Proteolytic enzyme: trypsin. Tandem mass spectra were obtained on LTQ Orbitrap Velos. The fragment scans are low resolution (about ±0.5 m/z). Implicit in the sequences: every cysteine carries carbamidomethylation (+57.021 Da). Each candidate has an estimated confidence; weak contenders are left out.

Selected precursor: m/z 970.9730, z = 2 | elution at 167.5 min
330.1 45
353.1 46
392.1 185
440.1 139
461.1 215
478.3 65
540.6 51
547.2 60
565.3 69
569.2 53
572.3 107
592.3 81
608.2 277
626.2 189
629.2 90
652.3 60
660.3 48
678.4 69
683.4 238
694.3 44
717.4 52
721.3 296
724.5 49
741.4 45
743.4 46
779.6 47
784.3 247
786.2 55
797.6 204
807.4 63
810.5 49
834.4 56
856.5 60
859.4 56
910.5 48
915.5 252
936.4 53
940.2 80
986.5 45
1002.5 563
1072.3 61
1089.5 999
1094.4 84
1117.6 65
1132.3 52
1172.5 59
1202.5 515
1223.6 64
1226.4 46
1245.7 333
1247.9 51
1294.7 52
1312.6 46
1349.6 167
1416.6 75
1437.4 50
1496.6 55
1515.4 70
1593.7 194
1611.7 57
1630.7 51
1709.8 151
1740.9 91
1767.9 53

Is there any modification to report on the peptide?
No modifications to list.

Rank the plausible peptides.
ISFPFFISSMTGGEAHGR - 99%

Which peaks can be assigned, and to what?
440.1 -> y4, 569.2 -> y5, 626.2 -> y6, 683.4 -> y7, 784.3 -> y8, 915.5 -> y9, 1002.5 -> y10, 1089.5 -> y11, 1202.5 -> y12, 1349.6 -> y13, 1496.6 -> y14, 1593.7 -> y15, 797.6 -> y15²⁺, 1740.9 -> y16, 592.3 -> b5, 1709.8 -> b16, 608.2 -> y6-H2O, 330.1 -> b3-H2O, 721.3 -> b6-H2O, 834.4 -> b7-H2O

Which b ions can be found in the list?
b5 and b16.

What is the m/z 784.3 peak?
The peak at m/z 784.3 is y8: the last 8 residues (TGGEAHGR), charge 1+.

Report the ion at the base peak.
The m/z 1089.5 peak is y11, meaning the last 11 residues (SSMTGGEAHGR), charge 1+.

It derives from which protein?
Isopentenyl-diphosphate delta-isomerase (Type II), putative (CGC20_14125, A0A3Q8IQB4), residues 69 to 86.